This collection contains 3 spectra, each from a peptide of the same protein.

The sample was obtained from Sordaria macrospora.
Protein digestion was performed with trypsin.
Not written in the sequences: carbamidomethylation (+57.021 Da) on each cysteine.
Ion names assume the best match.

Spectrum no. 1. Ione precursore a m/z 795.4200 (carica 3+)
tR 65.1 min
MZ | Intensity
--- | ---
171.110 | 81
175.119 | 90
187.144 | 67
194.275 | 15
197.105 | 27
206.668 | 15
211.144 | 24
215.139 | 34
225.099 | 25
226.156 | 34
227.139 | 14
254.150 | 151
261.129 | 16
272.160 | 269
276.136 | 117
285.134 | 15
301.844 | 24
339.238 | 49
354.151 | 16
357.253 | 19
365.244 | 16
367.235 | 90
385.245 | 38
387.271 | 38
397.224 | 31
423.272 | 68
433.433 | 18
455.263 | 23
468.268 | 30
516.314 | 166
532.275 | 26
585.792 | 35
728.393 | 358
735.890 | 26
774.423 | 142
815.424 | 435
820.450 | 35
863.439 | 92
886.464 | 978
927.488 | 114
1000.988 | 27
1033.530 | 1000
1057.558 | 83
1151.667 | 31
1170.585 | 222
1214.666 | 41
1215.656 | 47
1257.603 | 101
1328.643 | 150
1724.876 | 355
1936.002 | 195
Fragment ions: {"y1": 175.119, "y3": 387.271, "y4": 516.314, "y6": 728.393, "y7": 815.424, "y8": 886.464, "y9": 1033.530, "y10": 1170.585, "y10 2+": 585.792, "y11": 1257.603, "y12": 1328.643, "y15": 1724.876, "b2": 171.110, "b3": 272.160, "b4": 385.245, "b5": 532.275, "b11": 1214.666, "y17-CH4SO": 1936.002, "b3-H2O": 254.150, "b4-H2O": 367.235, "int(LT-CO)": 187.144, "int(PL)": 211.144, "int(LT)": 215.139, "int(SH)": 225.099, "int(KP)": 226.156, "int(LM(+15.99))": 261.129, "int(M(+15.99)K)": 276.136, "int(HF)": 285.134, "int(KPL)": 339.238, "int(PLW)": 397.224}
Sequences that fit:
#1 GLTLM(+15.99)KPLWASHFASPDELVR	99%

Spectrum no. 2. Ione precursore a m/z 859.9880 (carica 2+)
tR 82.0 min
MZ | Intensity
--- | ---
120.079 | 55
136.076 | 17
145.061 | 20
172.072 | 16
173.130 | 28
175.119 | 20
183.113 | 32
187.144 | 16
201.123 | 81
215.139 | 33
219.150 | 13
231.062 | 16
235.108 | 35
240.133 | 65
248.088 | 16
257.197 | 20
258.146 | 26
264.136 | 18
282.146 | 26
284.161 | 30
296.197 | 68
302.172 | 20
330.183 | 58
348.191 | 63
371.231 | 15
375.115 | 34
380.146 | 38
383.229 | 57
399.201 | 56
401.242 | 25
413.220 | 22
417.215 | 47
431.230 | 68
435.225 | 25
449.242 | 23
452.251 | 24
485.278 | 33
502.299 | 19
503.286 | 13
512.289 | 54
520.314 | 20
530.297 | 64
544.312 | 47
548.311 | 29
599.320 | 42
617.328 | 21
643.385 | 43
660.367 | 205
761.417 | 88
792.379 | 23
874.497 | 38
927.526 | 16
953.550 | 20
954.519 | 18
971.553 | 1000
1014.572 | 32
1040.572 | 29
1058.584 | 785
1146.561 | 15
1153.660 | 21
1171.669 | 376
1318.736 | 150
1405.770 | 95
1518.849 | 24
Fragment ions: {"y1": 175.119, "y6": 660.367, "y7": 761.417, "y8": 874.497, "y9": 971.553, "y10": 1058.584, "y11": 1171.669, "y12": 1318.736, "y13": 1405.770, "y14": 1518.849, "b2": 201.123, "b4": 401.242, "b5": 548.311, "y9-H2O": 953.550, "y9-NH3": 954.519, "y10-H2O": 1040.572, "y11-H2O": 1153.660, "b2-H2O": 183.113, "b3-H2O": 296.197, "b4-H2O": 383.229, "b5-H2O": 530.297, "b6-H2O": 643.385, "a2": 173.130, "a5": 520.314, "int(TL-CO)": 187.144, "int(TL)": 215.139, "int(SF)": 235.108, "int(TLS-H2O)": 284.161, "int(TLS)": 302.172, "int(LSF-H2O)": 330.183, "int(LSF)": 348.191, "int(SFLS)": 435.225, "int(TLSF)": 449.242, "imm(F)": 120.079}
Sequences that fit:
#1 VTLSFLSPITPSSTLR	99%

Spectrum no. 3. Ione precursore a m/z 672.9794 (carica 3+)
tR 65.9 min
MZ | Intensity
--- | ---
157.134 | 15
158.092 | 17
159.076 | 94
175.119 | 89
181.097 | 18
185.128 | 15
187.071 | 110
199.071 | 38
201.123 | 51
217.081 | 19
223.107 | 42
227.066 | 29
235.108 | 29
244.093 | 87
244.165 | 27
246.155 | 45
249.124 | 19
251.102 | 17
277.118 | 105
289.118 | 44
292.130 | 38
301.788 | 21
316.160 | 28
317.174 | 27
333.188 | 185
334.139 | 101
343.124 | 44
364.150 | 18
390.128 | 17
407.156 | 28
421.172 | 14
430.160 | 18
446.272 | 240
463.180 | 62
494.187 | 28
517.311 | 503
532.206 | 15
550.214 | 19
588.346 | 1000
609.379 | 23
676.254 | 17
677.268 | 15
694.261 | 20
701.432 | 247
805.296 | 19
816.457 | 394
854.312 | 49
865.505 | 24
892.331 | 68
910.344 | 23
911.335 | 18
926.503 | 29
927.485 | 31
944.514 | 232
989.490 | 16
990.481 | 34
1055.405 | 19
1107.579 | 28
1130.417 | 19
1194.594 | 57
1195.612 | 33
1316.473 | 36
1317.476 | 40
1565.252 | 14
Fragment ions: {"y1": 175.119, "y2": 246.155, "y3": 333.188, "y4": 446.272, "y5": 517.311, "y6": 588.346, "y7": 701.432, "y8": 816.457, "y9": 944.514, "y10": 1107.579, "b2": 187.071, "b3": 334.139, "b4": 463.180, "b5": 550.214, "b7": 694.261, "b9": 910.344, "y1-NH3": 158.092, "y3-NH3": 316.160, "y9-H2O": 926.503, "y9-NH3": 927.485, "b5-H2O": 532.206, "b7-H2O": 676.254, "b8-H2O": 805.296, "b9-H2O": 892.331, "b10-H2O": 1055.405, "a2": 159.076, "int(IA-CO)": 157.134, "int(IA)": 185.128, "int(ES-H2O)": 199.071, "int(LS)": 201.123, "int(ES)": 217.081, "int(SY-CO)": 223.107, "int(QD)": 244.093, "int(FE-CO)": 249.124, "int(SY)": 251.102, "int(FE)": 277.118, "int(YQ)": 292.130, "int(FES)": 364.150, "int(YQD)": 407.156, "int(FESG)": 421.172, "int(SYQD)": 494.187}
Sequences that fit:
#1 DAFESGSESYQDIAALSAR	99%

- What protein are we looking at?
  Glutaminase A (SMACR_02525, A0A8S8ZQD4).

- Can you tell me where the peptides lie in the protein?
  VTLSFLSPITPSSTLR (121-136), GLTLMKPLWASHFASPDELVR (307-327), DAFESGSESYQDIAALSAR (350-368).

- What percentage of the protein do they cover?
  Covered: 56 of 872 residues = 6%.